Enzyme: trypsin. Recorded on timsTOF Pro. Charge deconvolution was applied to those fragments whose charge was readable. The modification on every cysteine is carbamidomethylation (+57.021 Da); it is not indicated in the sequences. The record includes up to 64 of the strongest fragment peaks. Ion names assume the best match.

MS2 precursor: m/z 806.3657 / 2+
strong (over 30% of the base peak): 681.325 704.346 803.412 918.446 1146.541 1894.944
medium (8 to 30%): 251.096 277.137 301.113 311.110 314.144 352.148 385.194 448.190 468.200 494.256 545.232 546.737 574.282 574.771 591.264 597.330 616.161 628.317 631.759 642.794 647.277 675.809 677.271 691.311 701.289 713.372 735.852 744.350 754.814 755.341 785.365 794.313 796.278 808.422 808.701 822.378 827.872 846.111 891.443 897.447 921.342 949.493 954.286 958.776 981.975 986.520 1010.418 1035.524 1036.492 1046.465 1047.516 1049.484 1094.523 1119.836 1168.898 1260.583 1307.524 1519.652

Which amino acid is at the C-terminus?
Lysine (K).

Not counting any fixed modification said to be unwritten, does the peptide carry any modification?
No reportable modification.

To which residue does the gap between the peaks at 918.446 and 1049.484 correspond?
Difference 131.038, in line with methionine (M) (residue mass 131.040).

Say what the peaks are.
1146.541 [y10] | 704.346 [y6] | 803.412 [y7] | 918.446 [y8] | 681.325 [y12^2+] | 448.190 [b4-H2O] | 1049.484 [y9] | 1260.583 [y11] | 352.148 [b3] | 591.264 [y5] | 677.271 [b6-NH3] | 545.232 [b5-H2O]

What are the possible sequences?
SYTNPMDVLEGEEK - almost certain, 99%

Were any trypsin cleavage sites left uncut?
No missed sites.

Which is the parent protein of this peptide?
Claudin-23 (Cldn23, Q9D7D7), residues 256 to 269.

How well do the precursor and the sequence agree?
m/z calculated: 806.3640. Resulting error: +2.1 ppm.